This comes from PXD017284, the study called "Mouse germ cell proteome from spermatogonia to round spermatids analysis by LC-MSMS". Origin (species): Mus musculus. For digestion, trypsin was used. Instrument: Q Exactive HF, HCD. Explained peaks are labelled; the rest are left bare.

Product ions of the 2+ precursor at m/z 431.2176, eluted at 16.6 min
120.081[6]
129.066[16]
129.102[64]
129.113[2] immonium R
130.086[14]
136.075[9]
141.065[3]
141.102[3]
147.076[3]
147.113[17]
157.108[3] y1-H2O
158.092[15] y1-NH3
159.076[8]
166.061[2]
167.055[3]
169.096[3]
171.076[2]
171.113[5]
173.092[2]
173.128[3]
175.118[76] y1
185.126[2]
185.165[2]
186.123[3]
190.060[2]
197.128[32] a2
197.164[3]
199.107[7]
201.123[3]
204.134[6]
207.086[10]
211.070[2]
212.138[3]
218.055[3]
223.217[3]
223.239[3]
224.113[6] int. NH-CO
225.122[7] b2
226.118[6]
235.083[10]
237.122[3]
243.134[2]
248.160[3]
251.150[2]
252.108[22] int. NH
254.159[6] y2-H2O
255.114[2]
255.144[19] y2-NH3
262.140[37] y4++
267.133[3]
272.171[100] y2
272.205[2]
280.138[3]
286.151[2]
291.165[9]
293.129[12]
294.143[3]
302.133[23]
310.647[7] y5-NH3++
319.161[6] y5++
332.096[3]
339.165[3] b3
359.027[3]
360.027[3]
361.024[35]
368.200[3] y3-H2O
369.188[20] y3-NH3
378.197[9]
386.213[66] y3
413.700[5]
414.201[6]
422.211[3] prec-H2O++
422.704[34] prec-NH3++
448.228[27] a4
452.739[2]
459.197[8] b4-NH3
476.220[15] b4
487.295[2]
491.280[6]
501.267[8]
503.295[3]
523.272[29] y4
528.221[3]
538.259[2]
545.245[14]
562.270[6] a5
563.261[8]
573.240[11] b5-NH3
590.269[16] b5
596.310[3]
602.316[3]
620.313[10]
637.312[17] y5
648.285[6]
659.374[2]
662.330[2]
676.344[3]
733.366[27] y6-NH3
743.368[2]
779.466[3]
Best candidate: [Gln->pyro-Glu]-QLNHNPR [0.99]
Calculated monoisotopic mass: 860.4253 Da
Error: -5.4 ppm
Bonds covered: 5 of 6
Neutral mass: 860.421 Da
Residues whose order the peaks leave open: Q1-L2